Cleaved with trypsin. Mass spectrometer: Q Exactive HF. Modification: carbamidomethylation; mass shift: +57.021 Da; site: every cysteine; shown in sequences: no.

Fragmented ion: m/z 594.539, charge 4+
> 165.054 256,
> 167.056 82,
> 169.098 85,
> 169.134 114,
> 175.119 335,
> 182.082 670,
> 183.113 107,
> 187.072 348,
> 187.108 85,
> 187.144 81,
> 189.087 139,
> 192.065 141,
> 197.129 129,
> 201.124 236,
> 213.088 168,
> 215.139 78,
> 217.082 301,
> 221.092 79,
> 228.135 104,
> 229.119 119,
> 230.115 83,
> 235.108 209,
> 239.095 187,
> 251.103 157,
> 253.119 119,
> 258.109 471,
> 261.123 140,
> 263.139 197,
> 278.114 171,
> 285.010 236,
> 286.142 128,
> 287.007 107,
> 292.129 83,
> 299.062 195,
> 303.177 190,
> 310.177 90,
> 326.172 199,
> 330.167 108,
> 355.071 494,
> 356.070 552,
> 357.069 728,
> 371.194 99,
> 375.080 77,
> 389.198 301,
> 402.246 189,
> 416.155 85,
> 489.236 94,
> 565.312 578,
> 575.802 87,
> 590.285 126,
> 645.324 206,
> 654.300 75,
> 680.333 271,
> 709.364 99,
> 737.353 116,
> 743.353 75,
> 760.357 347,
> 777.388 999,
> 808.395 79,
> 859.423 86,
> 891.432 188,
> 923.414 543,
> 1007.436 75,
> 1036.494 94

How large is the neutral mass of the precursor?
2374.127 Da, i.e. (m/z − 1.00728) × 4.

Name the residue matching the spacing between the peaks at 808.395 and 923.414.
Here the gap is 115.019, a match for aspartate (D) with its residue mass of 115.027.

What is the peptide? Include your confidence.
YPVETFADLLGDYNPDYVQR (99%)

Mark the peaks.
777.388  y6
565.312  y4
923.414  b8
760.357  y6-NH3
175.119  y1
389.198  y6²⁺
680.333  y5
645.324  internal PVETFA
326.172  internal PVE
303.177  y2
402.246  y3
891.432  y7
261.123  b2
286.142  internal LGD
590.285  b5
737.353  b6
330.167  internal VET
1036.494  b9
489.236  b4
808.395  b7

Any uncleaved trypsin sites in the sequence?
Count: 0.

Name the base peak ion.
The peak at m/z 777.388 is assigned to y6, which represents the last 6 residues (PDYVQR), charge 1+.

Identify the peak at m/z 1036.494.
m/z 1036.494 is identified as b9, representing the first 9 residues (YPVETFADL), charge 1+.